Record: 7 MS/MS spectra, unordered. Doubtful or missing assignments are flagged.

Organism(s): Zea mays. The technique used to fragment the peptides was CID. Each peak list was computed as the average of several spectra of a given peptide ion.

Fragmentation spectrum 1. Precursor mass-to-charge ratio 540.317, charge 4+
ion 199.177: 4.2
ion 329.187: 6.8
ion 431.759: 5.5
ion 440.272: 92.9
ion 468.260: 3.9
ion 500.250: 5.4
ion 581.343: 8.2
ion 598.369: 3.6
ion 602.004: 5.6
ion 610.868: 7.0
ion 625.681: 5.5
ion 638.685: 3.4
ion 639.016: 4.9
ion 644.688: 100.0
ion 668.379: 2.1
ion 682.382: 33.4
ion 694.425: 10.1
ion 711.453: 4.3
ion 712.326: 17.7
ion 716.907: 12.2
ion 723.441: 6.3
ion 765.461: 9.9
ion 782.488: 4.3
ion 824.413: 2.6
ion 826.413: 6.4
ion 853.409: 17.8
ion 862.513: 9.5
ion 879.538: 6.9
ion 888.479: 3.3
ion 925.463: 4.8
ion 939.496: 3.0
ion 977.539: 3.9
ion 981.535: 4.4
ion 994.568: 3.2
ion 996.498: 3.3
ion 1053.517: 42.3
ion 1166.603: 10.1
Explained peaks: 199.177 = a2 | 329.187 = y3 | 431.759 = y8-NH3^2 | 440.272 = y8^2 | 468.260 = y4-NH3 | 581.343 = y5-NH3 | 598.369 = y5 | 602.004 = y16^3 | 610.868 = y11^2 | 625.681 = y17^3 | 644.688 = y18^3 | 668.379 = y12^2 | 682.382 = y19^3 | 694.425 = y6-NH3 | 711.453 = y6 | 716.907 = y13^2 | 765.461 = y7-NH3 | 782.488 = y7 | 862.513 = y8-NH3 | 879.538 = y8 | 977.539 = y9-NH3 | 994.568 = y9
Best hit: IIGATNRPDIIDPALLRPGR (99%)
Monoisotopic mass: 2157.2382 Da | Order taken from the database: T5-R7, L16-R17, P18-R20

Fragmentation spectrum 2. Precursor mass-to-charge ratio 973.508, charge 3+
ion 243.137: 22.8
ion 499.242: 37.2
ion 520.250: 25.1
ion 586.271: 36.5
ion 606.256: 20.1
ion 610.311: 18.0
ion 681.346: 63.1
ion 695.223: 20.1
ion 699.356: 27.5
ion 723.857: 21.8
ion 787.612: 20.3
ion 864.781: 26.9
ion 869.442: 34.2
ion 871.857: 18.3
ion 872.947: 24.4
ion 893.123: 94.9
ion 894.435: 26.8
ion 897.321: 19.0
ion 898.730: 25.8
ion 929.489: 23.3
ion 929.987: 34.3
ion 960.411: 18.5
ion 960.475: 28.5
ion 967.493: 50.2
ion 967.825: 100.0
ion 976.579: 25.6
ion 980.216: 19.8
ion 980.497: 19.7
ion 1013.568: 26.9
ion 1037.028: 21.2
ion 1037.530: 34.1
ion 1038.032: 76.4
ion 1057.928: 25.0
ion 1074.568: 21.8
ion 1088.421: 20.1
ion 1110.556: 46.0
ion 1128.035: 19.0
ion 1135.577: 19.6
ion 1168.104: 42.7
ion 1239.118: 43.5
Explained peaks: 243.137 = b2 | 499.242 = b5 | 586.271 = b6 | 681.346 = b7-H2O | 699.356 = b7 | 929.489 = y17^2 | 929.987 = y17^2 13C | 960.475 = b9 | 967.493 = parent-H2O^3 | 967.825 = parent-NH3^3 | 1013.568 = y9 | 1037.028 = y19^2 | 1037.530 = y19^2 13C | 1038.032 = y19^2 13C2 | 1110.556 = y20^2 | 1239.118 = y23^2
Best hit: LEAQGSIFNTSSDTEVILHLISTSLSR (90%)
Monoisotopic mass: 2917.5033 Da | Order taken from the database: L1-E2, A3-Q4, S11-L18, H19-R27

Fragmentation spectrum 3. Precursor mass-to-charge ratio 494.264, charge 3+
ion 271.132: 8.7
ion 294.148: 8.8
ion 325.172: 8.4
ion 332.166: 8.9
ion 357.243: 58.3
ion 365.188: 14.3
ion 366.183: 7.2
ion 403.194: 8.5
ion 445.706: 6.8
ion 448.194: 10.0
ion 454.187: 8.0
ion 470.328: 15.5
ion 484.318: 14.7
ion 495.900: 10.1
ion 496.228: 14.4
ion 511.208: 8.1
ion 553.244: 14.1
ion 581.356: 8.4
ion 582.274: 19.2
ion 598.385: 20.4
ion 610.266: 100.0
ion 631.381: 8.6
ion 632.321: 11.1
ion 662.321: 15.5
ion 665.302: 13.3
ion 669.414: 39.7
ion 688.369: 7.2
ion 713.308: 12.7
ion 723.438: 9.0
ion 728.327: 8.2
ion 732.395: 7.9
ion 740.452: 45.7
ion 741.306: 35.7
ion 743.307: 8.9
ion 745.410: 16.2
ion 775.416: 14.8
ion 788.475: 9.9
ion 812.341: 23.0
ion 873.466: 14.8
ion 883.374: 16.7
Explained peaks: 271.132 = int. AAQ | 294.148 = b3 | 357.243 = y3 | 365.188 = b4 | 470.328 = y4 | 496.228 = b5 | 553.244 = b6 | 581.356 = y5-NH3 | 582.274 = a7 | 598.385 = y5 | 610.266 = b7 | 669.414 = y6 | 713.308 = a8 | 723.438 = y7-NH3 | 740.452 = y7 | 741.306 = b8 | 812.341 = b9 | 883.374 = b10
Best hit: GVHAMGGMAAQIPIK (99%)
Monoisotopic mass: 1479.7690 Da | From protein: Malate synthase, glyoxysomal (LIP, P49081) | Order taken from the database: G1-H3, P13-K15

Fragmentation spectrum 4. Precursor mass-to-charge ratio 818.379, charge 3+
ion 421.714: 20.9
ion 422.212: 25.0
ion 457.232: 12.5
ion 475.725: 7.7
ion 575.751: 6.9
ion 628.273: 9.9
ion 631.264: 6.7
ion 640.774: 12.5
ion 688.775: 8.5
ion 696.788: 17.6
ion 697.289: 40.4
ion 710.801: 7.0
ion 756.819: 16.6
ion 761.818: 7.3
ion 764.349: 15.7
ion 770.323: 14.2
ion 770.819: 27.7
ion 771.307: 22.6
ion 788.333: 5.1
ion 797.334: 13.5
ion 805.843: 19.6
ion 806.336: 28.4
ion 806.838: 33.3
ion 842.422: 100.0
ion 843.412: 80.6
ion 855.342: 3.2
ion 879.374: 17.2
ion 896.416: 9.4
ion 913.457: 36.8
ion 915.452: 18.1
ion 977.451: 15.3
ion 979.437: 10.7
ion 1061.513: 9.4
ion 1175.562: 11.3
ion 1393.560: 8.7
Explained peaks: 421.714 = y7^2 | 457.232 = y8^2 | 575.751 = b11^2 | 631.264 = b12-H2O^2 | 688.775 = b14-NH3^2 | 697.289 = b14^2 | 761.818 = b15-H2O^2 | 764.349 = b7 | 770.819 = b15^2 | 797.334 = b16-H2O^2 | 806.336 = b16^2 | 806.838 = b16^2 13C | 842.422 = y7 | 843.412 = y7 13C | 879.374 = b8 | 913.457 = y8 | 1393.560 = b14
Best hit: KYGQDATN[Deamidated]VGDEGGFAPNIQENK (80%) or KYGQ[Deamidated]DATNVGDEGGFAPNIQENK (5%)
The peaks do not settle the modification site.

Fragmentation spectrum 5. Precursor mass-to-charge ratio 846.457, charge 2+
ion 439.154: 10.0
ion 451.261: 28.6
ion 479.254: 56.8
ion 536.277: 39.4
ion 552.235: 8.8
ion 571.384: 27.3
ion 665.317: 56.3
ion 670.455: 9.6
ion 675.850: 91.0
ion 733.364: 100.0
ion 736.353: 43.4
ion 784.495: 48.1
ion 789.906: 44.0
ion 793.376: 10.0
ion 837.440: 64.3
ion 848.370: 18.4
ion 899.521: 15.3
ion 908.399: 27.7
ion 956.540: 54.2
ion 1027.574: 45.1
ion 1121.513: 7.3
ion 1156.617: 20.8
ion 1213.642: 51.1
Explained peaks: 439.154 = int. DHGE | 451.261 = a4 | 479.254 = b4 | 536.277 = b5 | 571.384 = y5 | 665.317 = b6 | 670.455 = y6 | 675.850 = y13^2 | 733.364 = y14^2 | 736.353 = b7 | 784.495 = y7 | 789.906 = y15^2 | 793.376 = b8 | 837.440 = parent-H2O^2 | 899.521 = y8 | 908.399 = b9 | 956.540 = y9 | 1027.574 = y10 | 1121.513 = b11 | 1156.617 = y11 | 1213.642 = y12
Best hit: ILDHGEAGDNVGLLLR (99%)
Monoisotopic mass: 1690.9002 Da | Order taken from the database: G12-R16

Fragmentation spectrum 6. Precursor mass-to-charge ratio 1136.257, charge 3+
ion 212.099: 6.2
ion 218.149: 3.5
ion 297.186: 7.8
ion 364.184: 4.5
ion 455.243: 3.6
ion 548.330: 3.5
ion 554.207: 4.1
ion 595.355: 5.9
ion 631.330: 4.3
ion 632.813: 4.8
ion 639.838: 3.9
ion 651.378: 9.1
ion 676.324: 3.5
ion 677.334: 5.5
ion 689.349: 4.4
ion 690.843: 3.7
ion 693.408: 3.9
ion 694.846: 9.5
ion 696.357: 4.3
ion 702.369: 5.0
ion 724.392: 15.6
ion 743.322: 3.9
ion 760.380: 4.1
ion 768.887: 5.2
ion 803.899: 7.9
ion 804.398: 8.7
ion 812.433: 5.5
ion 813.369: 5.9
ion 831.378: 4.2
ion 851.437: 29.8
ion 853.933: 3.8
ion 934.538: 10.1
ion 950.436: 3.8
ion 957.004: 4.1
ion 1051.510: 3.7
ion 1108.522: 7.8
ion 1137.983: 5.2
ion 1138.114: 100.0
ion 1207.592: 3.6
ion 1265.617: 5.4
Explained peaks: 632.813 = y12^2 | 689.349 = y13^2 | 702.369 = y6 | 831.378 = y7-H2O | 851.437 = y17^2 | 950.436 = y8 | 1051.510 = y9 | 1108.522 = y10 | 1207.592 = y11
Best hit: IVSLYAEQNELQFAVPGGLIGVGTTM[Oxidation]DPTLTR (90%)
Monoisotopic mass: 3405.7490 Da | Order taken from the database: I1-V15, P16-L19, T25-M26, D27-R32

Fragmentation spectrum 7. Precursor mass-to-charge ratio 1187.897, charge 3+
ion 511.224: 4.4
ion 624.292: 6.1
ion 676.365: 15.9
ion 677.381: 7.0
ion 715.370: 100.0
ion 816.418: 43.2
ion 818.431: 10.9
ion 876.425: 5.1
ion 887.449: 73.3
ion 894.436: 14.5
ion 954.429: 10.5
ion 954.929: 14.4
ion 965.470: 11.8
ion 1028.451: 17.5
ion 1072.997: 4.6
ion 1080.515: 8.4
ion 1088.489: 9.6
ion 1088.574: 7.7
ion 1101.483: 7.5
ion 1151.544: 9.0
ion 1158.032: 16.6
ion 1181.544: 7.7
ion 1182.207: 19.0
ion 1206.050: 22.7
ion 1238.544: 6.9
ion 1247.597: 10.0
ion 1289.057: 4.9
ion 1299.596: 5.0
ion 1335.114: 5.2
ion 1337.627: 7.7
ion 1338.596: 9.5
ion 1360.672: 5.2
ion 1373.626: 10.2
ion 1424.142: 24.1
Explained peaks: 624.292 = y11^2 | 676.365 = b7 | 715.370 = y6 | 816.418 = y7 | 876.425 = b9-H2O | 887.449 = y8 | 894.436 = b9 | 954.429 = b20^2 | 954.929 = b20^2 13C | 965.470 = b10 | 1080.515 = b11 | 1101.483 = b22^2 | 1151.544 = b12 | 1158.032 = b23^2 | 1182.207 = parent-NH3^3 | 1206.050 = y22^2 | 1247.597 = y11 | 1360.672 = y12 | 1373.626 = b27^2 | 1424.142 = b28^2
Best hit: HTAPGVLSMAN[Deamidated]AGPNTN[Deamidated]GSQFFIC[Carbamidomethyl]TVATPWLDGK (70%) or HTAPGVLSMAN[Deamidated]AGPN[Deamidated]TNGSQFFIC[Carbamidomethyl]TVATPWLDGK (10%) or HTAPGVLSMAN[Deamidated]AGPNTNGSQ[Deamidated]FFIC[Carbamidomethyl]TVATPWLDGK (5%)
The peaks do not settle the modification site.